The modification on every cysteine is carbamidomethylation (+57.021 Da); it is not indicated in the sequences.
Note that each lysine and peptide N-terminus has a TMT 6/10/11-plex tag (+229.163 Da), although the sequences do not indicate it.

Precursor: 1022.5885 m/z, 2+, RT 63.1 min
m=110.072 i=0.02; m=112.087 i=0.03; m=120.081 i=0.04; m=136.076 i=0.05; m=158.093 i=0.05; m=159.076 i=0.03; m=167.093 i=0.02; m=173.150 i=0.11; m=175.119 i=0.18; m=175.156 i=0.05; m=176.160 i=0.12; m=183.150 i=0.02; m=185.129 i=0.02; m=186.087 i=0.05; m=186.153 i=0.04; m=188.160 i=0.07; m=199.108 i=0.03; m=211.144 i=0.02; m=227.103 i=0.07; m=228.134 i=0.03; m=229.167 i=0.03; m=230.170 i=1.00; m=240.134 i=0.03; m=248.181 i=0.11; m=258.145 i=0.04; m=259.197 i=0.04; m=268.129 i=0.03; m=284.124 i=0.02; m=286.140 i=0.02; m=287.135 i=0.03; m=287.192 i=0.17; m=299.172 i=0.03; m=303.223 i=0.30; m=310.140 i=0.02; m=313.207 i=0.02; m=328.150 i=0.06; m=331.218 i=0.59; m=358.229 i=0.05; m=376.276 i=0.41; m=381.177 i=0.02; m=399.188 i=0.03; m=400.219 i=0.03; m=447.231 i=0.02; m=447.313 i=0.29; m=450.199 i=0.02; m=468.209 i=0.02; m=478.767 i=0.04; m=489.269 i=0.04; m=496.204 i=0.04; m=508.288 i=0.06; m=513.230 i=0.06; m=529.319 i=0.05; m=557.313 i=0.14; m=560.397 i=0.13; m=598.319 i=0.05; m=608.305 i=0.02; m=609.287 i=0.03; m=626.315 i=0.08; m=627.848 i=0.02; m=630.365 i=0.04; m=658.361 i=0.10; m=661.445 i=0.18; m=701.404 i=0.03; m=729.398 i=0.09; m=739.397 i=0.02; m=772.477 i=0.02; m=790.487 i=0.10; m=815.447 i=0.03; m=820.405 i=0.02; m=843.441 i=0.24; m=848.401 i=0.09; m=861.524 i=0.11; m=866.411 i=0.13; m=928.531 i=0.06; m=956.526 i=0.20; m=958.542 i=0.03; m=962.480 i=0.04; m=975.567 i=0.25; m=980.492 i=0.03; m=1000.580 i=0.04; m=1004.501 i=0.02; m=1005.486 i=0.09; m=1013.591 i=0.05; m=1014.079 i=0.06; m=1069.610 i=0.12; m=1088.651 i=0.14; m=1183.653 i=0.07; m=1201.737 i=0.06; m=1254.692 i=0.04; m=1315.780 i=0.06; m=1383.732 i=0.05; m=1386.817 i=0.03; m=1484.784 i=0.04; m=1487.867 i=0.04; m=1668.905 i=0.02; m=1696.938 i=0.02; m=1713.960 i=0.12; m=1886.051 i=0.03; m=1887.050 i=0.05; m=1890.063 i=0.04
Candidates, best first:
  TPETANLINAETLAK, near certain
Modifications: only the fixed ones; Chemical formula: C84[13C]8H156N20[15N]2O29; Calculated mass: 2043.1618 Da; Precursor mass error: +0.3 ppm; Explained intensity: 71%; Protein match: D-3-phosphoglycerate dehydrogenase (Synpcc7942_1501, Q31N38); Residues: 221-235; Organism: Synechococcus elongatus; Neutral mass: 2043.162 Da; Stretches of unproven order: P2-E3
Fragment assignments:
  158.093 internal-AN-CO
  185.129 internal-LA
  186.087 internal-AN
  199.108 internal-PE-CO
  227.103 internal-PE
  228.134 internal-NL
  230.170 tag ion
  287.135 internal-TAN
  299.172 internal-ANL
  303.223 a1
  310.140 internal-PET-H2O
  328.150 internal-PET
  331.218 b1
  376.276 y1
  399.188 internal-PETA
  400.219 internal-TANL
  447.313 y2
  513.230 internal-PETAN
  529.319 a3
  557.313 b3
  560.397 y3
  626.315 internal-PETANL
  630.365 a4
  658.361 b4
  661.445 y4
  701.404 a5
  729.398 b5
  772.477 y5-H2O
  790.487 y5
  815.447 a6
  843.441 b6
  861.524 y6
  928.531 a7
  956.526 b7
  958.542 y7-NH3
  975.567 y7
  1013.591 p-H2O++
  1014.079 p-NH3++
  1069.610 b8
  1088.651 y8
  1183.653 b9
  1201.737 y9
  1254.692 b10
  1315.780 y10
  1383.732 b11
  1386.817 y11
  1484.784 b12
  1487.867 y12
  1668.905 b14
  1696.938 y14-NH3
  1713.960 y14

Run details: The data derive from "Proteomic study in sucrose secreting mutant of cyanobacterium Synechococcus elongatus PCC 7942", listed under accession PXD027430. Source organism: Synechococcus elongatus PCC 7942 = FACHB-805. Experimental condition: strain: PCC 7942. Proteolysis was carried out with trypsin. Instrument | Q Exactive HF.